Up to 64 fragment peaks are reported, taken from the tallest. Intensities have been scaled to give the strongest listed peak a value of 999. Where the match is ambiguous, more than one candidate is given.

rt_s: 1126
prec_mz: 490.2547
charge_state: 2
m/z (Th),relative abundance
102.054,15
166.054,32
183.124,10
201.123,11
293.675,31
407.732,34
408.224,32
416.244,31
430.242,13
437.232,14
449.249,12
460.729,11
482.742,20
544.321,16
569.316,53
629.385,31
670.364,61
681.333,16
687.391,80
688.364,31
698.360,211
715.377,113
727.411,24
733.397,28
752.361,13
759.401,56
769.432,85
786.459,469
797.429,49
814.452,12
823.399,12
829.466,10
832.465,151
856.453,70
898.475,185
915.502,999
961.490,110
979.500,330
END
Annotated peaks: immonium E 102.054 | y1 166.054 | y2-CH4SO 201.123 | b5 2+ 293.675 | b7 2+ 407.732 | b4 430.242 | b5-NH3 569.316 | y6-CH4SO 688.364 | b6-NH3 698.360 | y6 752.361 | y7-CH4SO 759.401 | a7 786.459 | b7-NH3 797.429 | b7 814.452 | y7 823.399 | parent 979.500
Best match: RATTREVM(ox) (high, 99%)
Calculated mass: 978.4917 Da
Precursor mass error: +3.2 ppm
Bonds covered: 5 of 7
Protein: E3 ubiquitin-protein ligase listerin (LTN1, O94822)
Residues: 1629-1636
Protein's organism: Homo sapiens
Residues whose order the peaks leave open: E6-V7

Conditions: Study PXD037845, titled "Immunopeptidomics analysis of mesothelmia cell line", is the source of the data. Taxon: Homo sapiens. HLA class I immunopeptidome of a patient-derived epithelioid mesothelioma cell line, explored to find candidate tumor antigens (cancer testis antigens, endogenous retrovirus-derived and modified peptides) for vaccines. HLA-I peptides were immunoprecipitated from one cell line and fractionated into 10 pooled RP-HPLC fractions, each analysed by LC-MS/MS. The analysis was done without digesting the sample with a protease. Measurements were performed with Orbitrap Fusion as the instrument.